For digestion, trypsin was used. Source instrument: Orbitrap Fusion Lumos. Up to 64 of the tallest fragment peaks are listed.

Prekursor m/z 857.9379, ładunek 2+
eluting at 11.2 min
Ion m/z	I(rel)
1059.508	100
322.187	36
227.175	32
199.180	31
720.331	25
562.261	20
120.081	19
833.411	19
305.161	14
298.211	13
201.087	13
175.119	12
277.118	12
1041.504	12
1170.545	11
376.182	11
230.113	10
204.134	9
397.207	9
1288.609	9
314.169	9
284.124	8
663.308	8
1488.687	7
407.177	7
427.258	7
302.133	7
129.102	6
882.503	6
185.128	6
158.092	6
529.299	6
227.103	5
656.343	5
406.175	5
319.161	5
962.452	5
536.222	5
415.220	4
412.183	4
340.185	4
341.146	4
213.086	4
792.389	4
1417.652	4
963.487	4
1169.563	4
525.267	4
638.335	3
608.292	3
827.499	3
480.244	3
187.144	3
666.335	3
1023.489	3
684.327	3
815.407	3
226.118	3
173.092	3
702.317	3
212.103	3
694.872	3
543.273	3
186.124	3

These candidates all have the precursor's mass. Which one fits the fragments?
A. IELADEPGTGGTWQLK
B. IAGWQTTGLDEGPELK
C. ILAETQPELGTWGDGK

C

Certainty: confident
Fragment assignments:
129.10  y1-H2O
173.09  internal-AE-CO
185.13  internal-LA
186.12  y2-H2O
199.18  a2
201.09  internal-AE
204.13  y2
212.10  internal-TQ-H2O
226.12  internal-QP
227.10  internal-PE
227.18  b2
230.11  internal-TQ
298.21  b3
302.13  y3-NH3
314.17  internal-LAE
319.16  y3
340.19  internal-PEL
376.18  y4
397.21  internal-PELG
415.22  internal-LAET
427.26  b4
562.26  y5
663.31  y6
702.32  y7-H2O
720.33  y7
792.39  y15-H2O^2
815.41  y8-H2O
833.41  y8
962.45  y9
1041.50  y10-H2O
1059.51  y10
1169.56  y11-H2O
1170.55  y11-NH3
1288.61  y12
1417.65  y13
1488.69  y14